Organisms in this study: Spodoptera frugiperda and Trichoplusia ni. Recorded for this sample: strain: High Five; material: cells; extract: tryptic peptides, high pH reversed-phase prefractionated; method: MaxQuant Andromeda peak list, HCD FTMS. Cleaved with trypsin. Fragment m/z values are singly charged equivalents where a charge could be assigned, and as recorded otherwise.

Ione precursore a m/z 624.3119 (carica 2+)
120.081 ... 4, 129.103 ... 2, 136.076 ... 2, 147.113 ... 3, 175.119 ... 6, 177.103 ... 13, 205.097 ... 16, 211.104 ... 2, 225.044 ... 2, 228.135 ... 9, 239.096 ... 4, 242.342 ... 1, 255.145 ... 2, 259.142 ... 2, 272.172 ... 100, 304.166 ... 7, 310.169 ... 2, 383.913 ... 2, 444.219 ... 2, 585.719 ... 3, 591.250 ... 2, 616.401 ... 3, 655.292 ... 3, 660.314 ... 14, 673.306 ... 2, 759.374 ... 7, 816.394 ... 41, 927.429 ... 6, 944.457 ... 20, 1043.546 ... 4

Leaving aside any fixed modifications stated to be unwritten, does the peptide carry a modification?
No, nothing to report.

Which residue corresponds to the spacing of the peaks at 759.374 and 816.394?
Measured gap 57.020 versus residue mass 57.021: a match to glycine (G).

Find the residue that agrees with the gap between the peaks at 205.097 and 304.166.
The residue matching the gap of 99.069 is valine (V), residue mass 99.068.

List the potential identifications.
GFVQGVSWDPR, 99%

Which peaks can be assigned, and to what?
272.17 [y2], 816.39 [y7], 944.46 [y8], 205.10 [b2], 660.31 [y5], 177.10 [a2], 228.14 [int(VQ)], 759.37 [y6], 304.17 [b3], 175.12 [y1], 927.43 [y8-NH3], 120.08 [imm. F], 1043.55 [y9], 255.15 [y2-NH3]

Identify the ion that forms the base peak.
At m/z 272.172: y2, corresponding to the last 2 residues (PR), charge 1+.